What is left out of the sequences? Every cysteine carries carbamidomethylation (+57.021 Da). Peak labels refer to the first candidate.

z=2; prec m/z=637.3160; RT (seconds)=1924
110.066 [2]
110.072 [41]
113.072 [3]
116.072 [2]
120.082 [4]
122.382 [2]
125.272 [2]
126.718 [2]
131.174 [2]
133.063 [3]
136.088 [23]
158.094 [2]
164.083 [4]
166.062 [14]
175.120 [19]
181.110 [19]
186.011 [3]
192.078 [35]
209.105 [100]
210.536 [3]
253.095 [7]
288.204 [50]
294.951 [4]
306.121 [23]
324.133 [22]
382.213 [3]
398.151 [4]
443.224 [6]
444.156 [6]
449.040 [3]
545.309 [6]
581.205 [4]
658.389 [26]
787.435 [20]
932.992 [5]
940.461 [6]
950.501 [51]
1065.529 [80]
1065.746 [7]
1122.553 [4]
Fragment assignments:
y1 +R: 175.120
y2 +L: 288.204
y4 +QE: 545.309
y5 +L: 658.389
y6 +E: 787.435
y7 +Y: 950.501
y8 +D: 1065.529
b2 +AH: 209.105
b3 +D: 324.133
y1-NH3: 158.094
b3-H2O: 306.121
a2: 181.110
int. HD: 253.095
imm. H: 110.072
ID: AHDYELQELR [99%]
Chemical formula: C55H84N16O19; Error: +5.9 ppm; Cleavages seen: 7 of 9; Species: Homo sapiens; Neutral mass: 1272.617 Da; Order not shown by the fragments: A1-H2, Q7-E8

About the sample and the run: The sample was prepared from Homo sapiens. For these spectra the fragmentation method was HCD.